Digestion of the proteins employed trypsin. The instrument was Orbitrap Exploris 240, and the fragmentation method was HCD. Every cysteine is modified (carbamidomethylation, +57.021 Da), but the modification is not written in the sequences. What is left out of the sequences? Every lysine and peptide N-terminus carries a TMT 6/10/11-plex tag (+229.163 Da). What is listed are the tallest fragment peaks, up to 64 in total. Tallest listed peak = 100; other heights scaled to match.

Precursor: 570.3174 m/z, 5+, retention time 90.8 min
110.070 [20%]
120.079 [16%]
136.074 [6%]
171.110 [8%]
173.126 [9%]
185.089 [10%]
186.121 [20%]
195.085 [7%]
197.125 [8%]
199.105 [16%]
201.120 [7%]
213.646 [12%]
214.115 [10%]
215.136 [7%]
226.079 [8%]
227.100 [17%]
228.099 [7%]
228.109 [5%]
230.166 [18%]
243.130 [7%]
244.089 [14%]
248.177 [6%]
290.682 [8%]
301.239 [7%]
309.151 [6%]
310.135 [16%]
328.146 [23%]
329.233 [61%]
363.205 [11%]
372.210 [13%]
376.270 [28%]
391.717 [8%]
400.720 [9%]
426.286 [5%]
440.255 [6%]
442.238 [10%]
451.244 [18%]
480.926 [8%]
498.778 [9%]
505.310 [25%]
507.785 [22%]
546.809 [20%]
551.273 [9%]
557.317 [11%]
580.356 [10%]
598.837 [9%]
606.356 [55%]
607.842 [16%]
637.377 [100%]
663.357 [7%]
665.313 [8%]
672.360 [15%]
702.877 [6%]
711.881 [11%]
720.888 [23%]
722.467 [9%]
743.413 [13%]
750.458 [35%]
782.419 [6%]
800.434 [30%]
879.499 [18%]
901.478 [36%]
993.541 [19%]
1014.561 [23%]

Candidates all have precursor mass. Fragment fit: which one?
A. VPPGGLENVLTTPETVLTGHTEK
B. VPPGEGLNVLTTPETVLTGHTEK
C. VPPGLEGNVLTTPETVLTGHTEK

The answer is VPPGGLENVLTTPETVLTGHTEK, option A.

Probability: 0.99
Peak assignments: y1+ = 376.270 | y2+ = 505.310 | y3+ = 606.356 | y4+ = 743.413 | y4++ = 372.210 | y5+ = 800.434 | y5++ = 400.720 | y6+ = 901.478 | y6++ = 451.244 | y7+ = 1014.561 | y7++ = 507.785 | y8++ = 557.317 | y9++ = 607.842 | y10++ = 672.360 | y11++ = 720.888 | y11+++ = 480.926 | b1+ = 329.233 | b2+ = 426.286 | b4+ = 580.356 | b5+ = 637.377 | b6+ = 750.458 | b7+ = 879.499 | b8+ = 993.541 | y4-H2O++ = 363.205 | y5-H2O+ = 782.419 | y5-H2O++ = 391.717 | y6-H2O++ = 442.238 | y7-H2O++ = 498.778 | y9-H2O++ = 598.837 | y10-H2O++ = 663.357 | y11-H2O++ = 711.881 | a1+ = 301.239 | a6+ = 722.467 | int GL = 171.110 | int TV-CO = 173.126 | int NV-CO = 186.121 | int GH = 195.085 | int LT-H2O = 197.125 | int TP = 199.105 | int TV = 201.120 | int NV = 214.115 | int LT = 215.136 | int EN-H2O = 226.079 | int PE = 227.100 | int LE = 243.130 | int EN = 244.089 | int PPGG = 309.151 | int TPE-H2O = 310.135 | int TPE = 328.146 | int PPGGLE = 551.273 | H immonium = 110.070 | tag ion = 230.166